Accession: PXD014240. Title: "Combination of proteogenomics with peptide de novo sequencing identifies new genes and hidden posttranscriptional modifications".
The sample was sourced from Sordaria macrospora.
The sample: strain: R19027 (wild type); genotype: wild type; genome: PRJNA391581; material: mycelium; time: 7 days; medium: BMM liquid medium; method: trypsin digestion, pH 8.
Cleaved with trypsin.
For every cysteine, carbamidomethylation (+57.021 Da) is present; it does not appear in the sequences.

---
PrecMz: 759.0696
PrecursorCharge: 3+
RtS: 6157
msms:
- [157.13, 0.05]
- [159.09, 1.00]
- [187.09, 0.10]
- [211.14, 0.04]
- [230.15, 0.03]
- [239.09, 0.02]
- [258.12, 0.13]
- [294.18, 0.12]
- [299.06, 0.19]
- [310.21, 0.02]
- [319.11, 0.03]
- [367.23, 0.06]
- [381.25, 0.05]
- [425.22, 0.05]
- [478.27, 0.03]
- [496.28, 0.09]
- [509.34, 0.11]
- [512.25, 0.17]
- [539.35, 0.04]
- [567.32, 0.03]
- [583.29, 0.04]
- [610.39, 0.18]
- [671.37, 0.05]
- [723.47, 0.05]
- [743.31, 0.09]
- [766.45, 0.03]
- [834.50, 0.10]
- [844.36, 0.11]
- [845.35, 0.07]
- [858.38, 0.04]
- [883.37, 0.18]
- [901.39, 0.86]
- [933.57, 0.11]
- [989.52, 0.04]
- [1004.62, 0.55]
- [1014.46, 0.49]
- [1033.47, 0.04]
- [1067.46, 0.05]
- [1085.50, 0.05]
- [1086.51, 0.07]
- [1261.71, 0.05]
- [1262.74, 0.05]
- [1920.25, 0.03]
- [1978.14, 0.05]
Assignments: 294.18 [y2 +FK], 425.22 [y3 +M], 512.25 [y4 +S], 583.29 [y5 +A], 743.31 [y6 +C], 844.36 [y7 +T], 901.39 [y8 +G], 1014.46 [y9 +I], 1085.50 [y10 +A], 496.28 [b5], 834.50 [b8 +KPI], 933.57 [b9 +V], 1004.62 [b10 +A], 1261.71 [b12 +WA], 883.37 [y8-H2O], 478.27 [b5-H2O], 211.14 [internal PI], 230.15 [internal TK], 258.12 [internal AW], 310.21 [internal PIV], 319.11 [internal GTC], 381.25 [internal PIVA], 567.32 [internal PIVAW], 159.09 [Imm-W]
Interpretation: (-17.03)-QGIITKPIVAWAIGTCASMFK, 99%
Formula: C105H167N25O27S2
Calculated mass: 2274.1905 Da
Precursor mass error: -1.5 ppm
Share of listed intensity explained: 77%
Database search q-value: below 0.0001
From protein: ATP citrate synthase (acl1, A0A8S8ZNB4)
Residues: 293-313
Organism: Sordaria macrospora
Precursor neutral mass: 2274.187 Da